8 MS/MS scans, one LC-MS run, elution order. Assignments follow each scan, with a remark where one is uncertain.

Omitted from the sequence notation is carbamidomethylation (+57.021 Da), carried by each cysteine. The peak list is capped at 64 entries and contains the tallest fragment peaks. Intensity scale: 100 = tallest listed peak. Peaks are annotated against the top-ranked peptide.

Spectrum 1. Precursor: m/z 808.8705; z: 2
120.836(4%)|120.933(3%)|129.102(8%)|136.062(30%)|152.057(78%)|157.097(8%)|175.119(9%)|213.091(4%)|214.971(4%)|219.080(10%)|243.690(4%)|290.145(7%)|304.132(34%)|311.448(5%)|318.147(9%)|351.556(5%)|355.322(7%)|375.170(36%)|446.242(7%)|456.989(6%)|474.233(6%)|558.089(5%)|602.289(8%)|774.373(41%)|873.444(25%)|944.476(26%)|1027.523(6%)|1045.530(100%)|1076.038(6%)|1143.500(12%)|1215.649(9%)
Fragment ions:
175.119: y1 +R
290.145: y2 +D
1143.500: y11
157.097: b2 +GV
304.132: b3 +M[+15.9949]
375.170: b4 +A
474.233: b5 +V
602.289: y6-H3PO4
774.373: y8-H3PO4
873.444: y9-H3PO4
944.476: y10-H3PO4
1045.530: y11-H3PO4
1215.649: y13-H3PO4
129.102: a2
446.242: a5
219.080: internal M[+15.9949]A
318.147: internal VM[+15.9949]A
Sequences that fit: {"GVM[+15.9949]AVTAVTATAAS[+79.9663]DR": "65%", "GVM[+15.9949]AVTAVTAT[+79.9663]AASDR": "30%", "GVM[+15.9949]AVTAVT[+79.9663]ATAASDR": "5%"}
Organism: Homo sapiens

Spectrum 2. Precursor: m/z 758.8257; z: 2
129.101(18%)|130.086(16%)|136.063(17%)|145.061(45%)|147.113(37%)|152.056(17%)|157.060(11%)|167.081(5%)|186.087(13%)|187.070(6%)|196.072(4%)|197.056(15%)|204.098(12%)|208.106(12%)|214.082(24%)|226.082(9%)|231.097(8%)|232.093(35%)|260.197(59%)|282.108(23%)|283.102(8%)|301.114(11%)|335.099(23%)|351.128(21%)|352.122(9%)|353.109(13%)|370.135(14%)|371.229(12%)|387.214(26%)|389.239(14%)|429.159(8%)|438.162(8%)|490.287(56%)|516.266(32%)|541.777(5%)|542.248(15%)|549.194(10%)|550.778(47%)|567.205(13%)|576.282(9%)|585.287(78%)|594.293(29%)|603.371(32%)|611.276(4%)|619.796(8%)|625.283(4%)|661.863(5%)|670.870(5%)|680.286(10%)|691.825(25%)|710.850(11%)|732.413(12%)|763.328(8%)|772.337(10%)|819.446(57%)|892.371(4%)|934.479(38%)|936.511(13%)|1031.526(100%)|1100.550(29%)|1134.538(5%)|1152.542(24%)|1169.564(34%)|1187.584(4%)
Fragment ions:
147.113: y1 +K
260.197: y2 +L
389.239: y3 +E
490.287: y4 +T
603.371: y5 +I
732.413: y6 +E
819.446: y7 +S
934.479: y8 +D
1031.526: y9 +P
516.266: y9++
145.061: b2 +SG
232.093: b3 +S
129.101: y1-H2O
130.086: y1-NH3
371.229: y3-H2O
1100.550: y10-H3PO4
550.778: y10-H3PO4++
1187.584: y11-H3PO4
594.293: y11-H3PO4++
214.082: b3-H2O
301.114: b4-H2O
204.098: a3
231.097: internal TE
429.159: internal PDSE
542.248: internal PDSEI
Sequences that fit: {"SGSSS[+79.9663]PDSEITELK": "99%"}
Molecular formula: C58H98N15O30P
Bond coverage: 11 of 13
Organism: Homo sapiens

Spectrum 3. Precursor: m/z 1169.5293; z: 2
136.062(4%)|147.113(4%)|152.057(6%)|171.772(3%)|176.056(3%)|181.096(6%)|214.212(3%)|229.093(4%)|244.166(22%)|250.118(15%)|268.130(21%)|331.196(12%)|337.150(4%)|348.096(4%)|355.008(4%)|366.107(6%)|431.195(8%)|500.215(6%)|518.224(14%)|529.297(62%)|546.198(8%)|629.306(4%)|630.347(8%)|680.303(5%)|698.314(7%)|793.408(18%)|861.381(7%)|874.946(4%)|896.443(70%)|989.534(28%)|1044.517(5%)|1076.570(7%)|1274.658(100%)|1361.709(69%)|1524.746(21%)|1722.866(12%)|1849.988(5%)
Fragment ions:
147.113: y1 +K
244.166: y2 +P
331.196: y3 +S
529.297: y5 +PT
630.347: y6 +T
793.408: y7 +Y
989.534: y9 +PV
1076.570: y10 +S
1274.658: y12 +PT
1361.709: y13 +S
1524.746: y14 +Y
1722.866: y16 +PT
896.443: y17-H3PO4++
431.195: b4-H2O
518.224: b5-H3PO4
348.096: internal PTS[+79.9663]-H2O
366.107: internal PTS[+79.9663]
Sequences that fit: {"YSPTS[+79.9663]PTYSPTSPVYTPTSPK": "65%", "YS[+79.9663]PTSPTYSPTSPVYTPTSPK": "30%", "YSPT[+79.9663]SPTYSPTSPVYTPTSPK": "5%"}
Organism: Homo sapiens

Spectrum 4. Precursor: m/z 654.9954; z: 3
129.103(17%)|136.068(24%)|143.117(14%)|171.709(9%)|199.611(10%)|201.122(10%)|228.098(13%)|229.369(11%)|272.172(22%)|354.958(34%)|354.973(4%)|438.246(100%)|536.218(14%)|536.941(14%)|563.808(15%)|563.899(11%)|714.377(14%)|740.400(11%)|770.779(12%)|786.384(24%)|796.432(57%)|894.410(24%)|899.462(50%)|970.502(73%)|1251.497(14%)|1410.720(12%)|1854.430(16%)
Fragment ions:
272.172: y2 +PR
536.218: y4 +PS[+79.9663]
894.410: y8
786.384: b8
899.462: b9 +L
970.502: b10 +A
563.808: b12++ +VG
714.377: b15++ +STL
438.246: y4-H3PO4
796.432: y8-H3PO4
1410.720: b15-NH3
Sequences that fit: {"KGEMPVSGLAVGSTLPS[+79.9663]PR": "90%"}
Molecular formula: C81H140N23O29PS
Bond coverage: 7 of 18
Organism: Homo sapiens

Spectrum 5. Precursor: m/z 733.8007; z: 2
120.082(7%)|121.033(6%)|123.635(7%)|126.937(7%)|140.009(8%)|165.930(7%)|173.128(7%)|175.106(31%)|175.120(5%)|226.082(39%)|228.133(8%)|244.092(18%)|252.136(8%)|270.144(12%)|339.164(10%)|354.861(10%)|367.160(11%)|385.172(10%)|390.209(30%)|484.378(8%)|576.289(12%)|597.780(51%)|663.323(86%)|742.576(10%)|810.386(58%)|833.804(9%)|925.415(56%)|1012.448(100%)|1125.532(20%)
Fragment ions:
175.120: y1 +R
390.209: y3 +SQ
576.289: y4 +W
663.323: y5 +S
810.386: y6 +F
925.415: y7 +D
1012.448: y8 +S
1125.532: y9 +L
597.780: y10-H3PO4++
244.092: b3-H3PO4
120.082: immonium F
Sequences that fit: {"SSS[+79.9663]LSDFSWSQR": "60%", "SS[+79.9663]SLSDFSWSQR": "20%", "S[+79.9663]SSLSDFSWSQR": "15%"}
Organism: Homo sapiens

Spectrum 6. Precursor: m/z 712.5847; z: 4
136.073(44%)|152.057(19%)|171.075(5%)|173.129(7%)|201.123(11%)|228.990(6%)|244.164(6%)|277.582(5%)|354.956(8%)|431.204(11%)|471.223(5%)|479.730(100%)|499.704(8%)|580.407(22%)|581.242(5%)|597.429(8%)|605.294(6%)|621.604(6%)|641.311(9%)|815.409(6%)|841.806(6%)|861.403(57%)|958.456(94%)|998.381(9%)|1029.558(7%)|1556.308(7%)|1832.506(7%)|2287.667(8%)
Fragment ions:
861.403: y7
431.204: y7++
958.456: y8 +P
479.730: y8++
201.123: b2 +LS
471.223: y8-NH3++
173.129: a2
136.073: immonium Y
Sequences that fit: {"LSYPPHSVS[+79.9663]PTDINTSLPPMSSFHR": "30%", "LSYPPHSVSPTDINTS[+79.9663]LPPMSSFHR": "10%", "LSYPPHSVSPTDINT[+79.9663]SLPPMSSFHR": "5%", "LSYPPHS[+79.9663]VSPTDINTSLPPMSSFHR": "5%", "none of these": "50%"}

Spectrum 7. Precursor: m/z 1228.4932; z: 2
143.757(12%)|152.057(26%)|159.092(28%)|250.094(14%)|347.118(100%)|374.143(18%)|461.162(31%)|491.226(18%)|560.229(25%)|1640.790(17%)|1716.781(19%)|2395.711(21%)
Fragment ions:
347.118: b2 +WC
461.162: b3 +N
560.229: b4 +V
491.226: y4-H3PO4
159.092: immonium W
Sequences that fit: {"WCNVQSTQDEFEELTM[+15.9949]S[+79.9663]QK": "40%", "WCNVQS[+79.9663]TQDEFEELTM[+15.9949]SQK": "10%", "WCNVQSTQDEFEELT[+79.9663]M[+15.9949]SQK": "5%", "none of these": "45%"}

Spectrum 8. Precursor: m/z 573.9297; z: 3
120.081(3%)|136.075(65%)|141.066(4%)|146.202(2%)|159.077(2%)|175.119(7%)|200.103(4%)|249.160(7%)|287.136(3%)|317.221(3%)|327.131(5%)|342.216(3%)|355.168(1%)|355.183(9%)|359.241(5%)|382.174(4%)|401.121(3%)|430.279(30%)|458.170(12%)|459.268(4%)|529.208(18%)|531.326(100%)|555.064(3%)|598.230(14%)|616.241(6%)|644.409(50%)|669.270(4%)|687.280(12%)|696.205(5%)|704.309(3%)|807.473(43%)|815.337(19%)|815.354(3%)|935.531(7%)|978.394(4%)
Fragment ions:
175.119: y1 +R
359.241: y3 +AL
430.279: y4 +A
531.326: y5 +T
644.409: y6 +I
807.473: y7 +Y
935.531: y8 +Q
342.216: y3-NH3
459.268: y8-H2O++
141.066: b2-H3PO4
327.131: b4-H3PO4
458.170: b5-H3PO4
529.208: b6-H3PO4
616.241: b7-H3PO4
696.205: b7-H2O
687.280: b8-H3PO4
815.337: b9-H3PO4
978.394: b10-H3PO4
159.077: internal AS
200.103: internal AQ
287.136: internal SAQ
136.075: immonium Y
Sequences that fit: {"AS[+79.9663]GEMASAQYITAALR": "95%"}
Molecular formula: C69H115N20O27PS
Bond coverage: 7 of 15
Organism: Homo sapiens

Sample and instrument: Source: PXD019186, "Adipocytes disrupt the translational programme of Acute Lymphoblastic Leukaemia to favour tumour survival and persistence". Sample organism: Homo sapiens. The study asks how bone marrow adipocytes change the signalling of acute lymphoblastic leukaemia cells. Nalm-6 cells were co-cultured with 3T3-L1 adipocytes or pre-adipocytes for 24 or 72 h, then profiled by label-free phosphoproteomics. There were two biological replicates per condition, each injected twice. Sample conditions: strain: Nalm-6; material: leukaemia cells isolated from co-culture; health: acute lymphoblastic leukaemia; medium: RPMI 1640 with 10% FBS; extract: phosphopeptides (TiO2 enrichment). Digestion enzyme: trypsin. Tandem mass spectra were obtained on Q Exactive.